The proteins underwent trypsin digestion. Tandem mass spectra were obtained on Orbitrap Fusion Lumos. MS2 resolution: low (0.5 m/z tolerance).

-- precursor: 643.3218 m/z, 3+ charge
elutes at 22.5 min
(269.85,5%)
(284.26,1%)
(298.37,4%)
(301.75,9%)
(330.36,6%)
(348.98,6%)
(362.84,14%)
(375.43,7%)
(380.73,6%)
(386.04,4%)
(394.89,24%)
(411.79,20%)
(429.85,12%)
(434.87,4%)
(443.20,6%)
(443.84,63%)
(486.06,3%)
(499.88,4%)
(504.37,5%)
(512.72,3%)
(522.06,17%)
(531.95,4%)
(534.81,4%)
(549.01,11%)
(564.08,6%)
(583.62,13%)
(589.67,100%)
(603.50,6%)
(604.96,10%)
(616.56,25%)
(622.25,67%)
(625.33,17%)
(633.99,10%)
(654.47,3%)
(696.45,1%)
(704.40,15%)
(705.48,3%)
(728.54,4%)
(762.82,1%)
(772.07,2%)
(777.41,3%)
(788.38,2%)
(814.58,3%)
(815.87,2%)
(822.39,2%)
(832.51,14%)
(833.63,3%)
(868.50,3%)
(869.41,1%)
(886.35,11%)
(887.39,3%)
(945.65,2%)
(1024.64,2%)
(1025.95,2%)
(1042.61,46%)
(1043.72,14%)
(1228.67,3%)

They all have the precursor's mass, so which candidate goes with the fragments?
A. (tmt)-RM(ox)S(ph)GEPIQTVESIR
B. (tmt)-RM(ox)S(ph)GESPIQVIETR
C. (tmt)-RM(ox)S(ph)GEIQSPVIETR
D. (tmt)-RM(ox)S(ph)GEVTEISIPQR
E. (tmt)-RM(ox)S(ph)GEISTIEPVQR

Option A.

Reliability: confident
Labelled peaks: [(301.75, "b3-98^2"), (330.36, "b4-98^2"), (394.89, "b5-98^2"), (443.20, "b6-98^2"), (443.84, "b5^2"), (499.88, "b7-98^2"), (504.37, "y4"), (522.06, "y9^2"), (549.01, "b7^2"), (564.08, "b8-98^2"), (603.50, "y5"), (654.47, "b9-18^2"), (704.40, "y6"), (705.48, "y6+i"), (728.54, "b11-98^2"), (777.41, "b11^2"), (788.38, "b5-98"), (832.51, "y7"), (833.63, "y7+i"), (886.35, "b5"), (887.39, "b5+i"), (945.65, "y8"), (1042.61, "y9"), (1043.72, "y9+i"), (1228.67, "y11")]